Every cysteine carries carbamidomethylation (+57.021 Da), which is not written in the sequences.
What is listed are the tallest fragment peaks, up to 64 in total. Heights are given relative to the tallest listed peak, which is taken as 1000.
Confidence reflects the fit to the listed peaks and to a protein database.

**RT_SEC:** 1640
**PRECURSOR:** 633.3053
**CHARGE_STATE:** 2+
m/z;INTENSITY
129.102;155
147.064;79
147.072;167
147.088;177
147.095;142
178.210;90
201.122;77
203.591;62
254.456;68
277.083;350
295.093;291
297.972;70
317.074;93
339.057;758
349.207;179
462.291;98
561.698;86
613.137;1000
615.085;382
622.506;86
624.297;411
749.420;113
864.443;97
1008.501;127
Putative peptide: QEGSDTWITTK, confident, 99%
PTMs: none | Theoretical neutral mass: 1264.5935 Da | Matched intensity: 23% | Cleavages seen: 5 of 10 | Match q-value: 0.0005 | Stretches of unproven order: Q1-E2, G3-S4, T6-W7, T9-K11
Matched peaks:
129.10,y1-H2O
349.21,y3
462.29,y4
624.30,precursor-H2O 2+
749.42,y6
864.44,y7
1008.50,y9

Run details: Proteins were proteolysed with trypsin. The peptide ions were fragmented by HCD; the mass spectrometer was Orbitrap Fusion Lumos.